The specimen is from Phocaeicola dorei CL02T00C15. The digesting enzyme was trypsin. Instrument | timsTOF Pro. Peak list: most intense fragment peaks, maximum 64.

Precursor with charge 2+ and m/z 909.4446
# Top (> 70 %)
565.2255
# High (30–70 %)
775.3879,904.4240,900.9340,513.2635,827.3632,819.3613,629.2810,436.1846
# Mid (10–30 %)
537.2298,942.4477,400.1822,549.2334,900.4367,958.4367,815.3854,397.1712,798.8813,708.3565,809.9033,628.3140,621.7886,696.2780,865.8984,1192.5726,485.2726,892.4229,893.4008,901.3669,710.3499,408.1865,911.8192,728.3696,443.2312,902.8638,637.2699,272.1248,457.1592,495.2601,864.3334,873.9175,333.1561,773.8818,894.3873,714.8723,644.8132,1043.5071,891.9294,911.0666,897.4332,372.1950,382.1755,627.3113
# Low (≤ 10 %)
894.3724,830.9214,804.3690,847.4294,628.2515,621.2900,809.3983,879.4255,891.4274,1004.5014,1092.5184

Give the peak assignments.
mz,ion
775.3879,y7
904.4240,y8 +E
773.8818,y15^2
809.3983,y16^2 +A
272.1248,b3 +EAA
400.1822,b5 +AG
513.2635,b6 +I
627.3113,b7 +N
728.3696,b8 +T
815.3854,b9 +S
1043.5071,b11 +VE
382.1755,b5-H2O
495.2601,b6-H2O
710.3499,b8-H2O
897.4332,b10-NH3
485.2726,a6
900.4367,precursor-H2O^2
900.9340,precursor-NH3^2
629.2810,int(PTETEA)

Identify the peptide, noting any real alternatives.
EAAAGINTSVEPTETEAK (near certain)

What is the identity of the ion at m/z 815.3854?
The signal at m/z 815.3854 corresponds to b9, namely the first 9 residues (EAAAGINTS), charge 1+.

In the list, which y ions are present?
y7, y8, y15 and y16.

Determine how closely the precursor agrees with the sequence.
Referenced to the computed m/z of 909.4418, the error is +3.1 ppm.

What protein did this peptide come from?
SusD/RagB family nutrient-binding outer membrane lipoprotein (CE91St7_06580, A0A076IYF5), residues 181 to 198 (other genes whose proteins hold it: 1).